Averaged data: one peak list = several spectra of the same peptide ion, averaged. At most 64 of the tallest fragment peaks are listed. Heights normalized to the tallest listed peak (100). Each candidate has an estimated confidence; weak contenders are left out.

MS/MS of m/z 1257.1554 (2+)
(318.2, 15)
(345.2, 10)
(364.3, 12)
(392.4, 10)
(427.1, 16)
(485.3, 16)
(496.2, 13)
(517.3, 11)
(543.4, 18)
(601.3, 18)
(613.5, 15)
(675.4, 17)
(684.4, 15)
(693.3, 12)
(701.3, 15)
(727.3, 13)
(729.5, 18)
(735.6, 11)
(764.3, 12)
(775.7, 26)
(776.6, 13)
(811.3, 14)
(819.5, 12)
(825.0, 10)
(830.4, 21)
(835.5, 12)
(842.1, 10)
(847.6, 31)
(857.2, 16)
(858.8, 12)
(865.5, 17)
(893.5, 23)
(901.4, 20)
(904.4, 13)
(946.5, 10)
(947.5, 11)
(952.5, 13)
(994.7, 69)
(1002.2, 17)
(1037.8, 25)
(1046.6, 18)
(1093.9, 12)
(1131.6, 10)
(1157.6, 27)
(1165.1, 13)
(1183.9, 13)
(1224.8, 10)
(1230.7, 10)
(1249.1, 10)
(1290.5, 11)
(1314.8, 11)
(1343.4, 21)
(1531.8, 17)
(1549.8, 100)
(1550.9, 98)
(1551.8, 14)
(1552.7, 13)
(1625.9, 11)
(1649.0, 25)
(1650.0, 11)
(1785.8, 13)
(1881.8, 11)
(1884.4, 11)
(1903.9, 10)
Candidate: VTLDTATYVPIDDDHKWVVLGR
How sure: 90%
Alternative assignments: none close
Matched intensity: 43%
Backbone bonds with an ion: 8 of 21
Organism: Escherichia coli
Peak annotations: 345.2 = y3 | 543.4 = y5 | 601.3 = b6 | 684.4 = b7-H2O | 729.5 = y6 | 775.7 = y13++ | 825.0 = y14++ | 847.6 = b8-H2O | 865.5 = b8 | 946.5 = b9-H2O | 994.7 = y8 | 1224.8 = y10 | 1531.8 = y13-H2O | 1549.8 = y13 | 1550.9 = y13 iso1 | 1649.0 = y14 | 1650.0 = y14 iso1

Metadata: Sample: Escherichia coli. Peptides were fragmented with HCD. MS2 resolution: low (0.5 m/z tolerance).